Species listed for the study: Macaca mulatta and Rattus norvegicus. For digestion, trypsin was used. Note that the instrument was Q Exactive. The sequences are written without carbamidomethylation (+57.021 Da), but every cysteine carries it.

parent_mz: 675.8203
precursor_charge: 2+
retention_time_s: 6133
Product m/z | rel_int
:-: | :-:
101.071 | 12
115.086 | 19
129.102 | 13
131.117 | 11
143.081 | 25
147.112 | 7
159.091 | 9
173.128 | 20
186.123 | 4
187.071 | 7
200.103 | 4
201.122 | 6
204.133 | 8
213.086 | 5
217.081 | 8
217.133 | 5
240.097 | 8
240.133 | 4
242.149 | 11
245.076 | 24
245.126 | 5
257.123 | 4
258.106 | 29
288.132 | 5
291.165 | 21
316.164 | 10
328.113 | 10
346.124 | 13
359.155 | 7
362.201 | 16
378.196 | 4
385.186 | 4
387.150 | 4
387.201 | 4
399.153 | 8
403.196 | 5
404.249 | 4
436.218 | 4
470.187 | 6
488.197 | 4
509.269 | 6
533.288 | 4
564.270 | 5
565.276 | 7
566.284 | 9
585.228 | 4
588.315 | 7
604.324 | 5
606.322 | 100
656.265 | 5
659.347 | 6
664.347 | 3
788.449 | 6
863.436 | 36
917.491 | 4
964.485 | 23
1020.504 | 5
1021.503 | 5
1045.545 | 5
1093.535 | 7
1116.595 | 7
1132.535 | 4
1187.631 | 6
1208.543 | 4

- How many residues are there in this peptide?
  The peptide is 13 residues long.

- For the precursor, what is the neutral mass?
  1349.626 Da, the result of (m/z minus 1.00728) times 2.

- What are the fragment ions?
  {"y1 +K": 147.112, "y2 +G": 204.133, "y3 +S": 291.165, "y4 +A": 362.201, "y5 +F": 509.269, "y6 +P": 606.322, "y8 +WA": 863.436, "y9 +T": 964.485, "y10 +E": 1093.535, "y11 +D": 1208.543, "b2 +AA": 143.081, "b3 +D": 258.106, "b4 +E": 387.150, "b5 +T": 488.197, "y1-H2O": 129.102, "y2-H2O": 186.123, "y6-H2O": 588.315, "y7-H2O": 659.347, "b3-H2O": 240.097, "b5-H2O": 470.187, "b6-H2O": 656.265, "a2": 115.086, "a4": 359.155, "internal-AD": 187.071, "internal-DE-CO": 217.081, "internal-PF-CO": 217.133, "internal-DE": 245.076, "internal-PF": 245.126, "internal-TW": 288.132, "internal-APF": 316.164, "internal-DET-H2O": 328.113, "internal-DET": 346.124, "internal-APFA": 387.201, "internal-PFAS": 403.196, "imm(W)": 159.091}

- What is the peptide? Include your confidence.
  AADETWAPFASGK, 99%
Probably mixed in: LQQQLTQAAQELAAEKEK, charge 3, m/z 676.36; its peaks: b2 242.149, y3 404.249, y4 533.288, y5 604.324, y7 788.449, y8 917.491, y9 1045.545